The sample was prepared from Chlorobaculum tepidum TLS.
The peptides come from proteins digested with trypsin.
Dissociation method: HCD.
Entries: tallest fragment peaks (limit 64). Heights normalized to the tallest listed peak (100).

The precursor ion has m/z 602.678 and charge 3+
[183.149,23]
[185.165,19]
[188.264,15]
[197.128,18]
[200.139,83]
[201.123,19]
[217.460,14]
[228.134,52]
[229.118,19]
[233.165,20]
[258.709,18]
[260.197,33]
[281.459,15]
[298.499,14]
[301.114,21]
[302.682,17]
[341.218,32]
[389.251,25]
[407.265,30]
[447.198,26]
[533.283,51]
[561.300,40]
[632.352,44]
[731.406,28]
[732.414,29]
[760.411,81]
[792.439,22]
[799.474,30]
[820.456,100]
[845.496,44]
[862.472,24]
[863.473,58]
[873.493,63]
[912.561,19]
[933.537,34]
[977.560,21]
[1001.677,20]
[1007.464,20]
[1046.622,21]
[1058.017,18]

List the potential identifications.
{"VRNYVQLLGQDIFIK": "near certain"}

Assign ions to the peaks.
260.197 y2 | 407.265 y3 | 820.456 y7 | 933.537 y8 | 1046.622 y9 | 533.283 b4 | 632.352 b5 | 760.411 b6 | 873.493 b7 | 389.251 y3-H2O | 732.414 a6 | 845.496 a7 | 301.114 int. GQD | 341.218 int. VQL

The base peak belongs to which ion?
m/z 820.456, ion y7, the last 7 residues (GQDIFIK), charge 1+.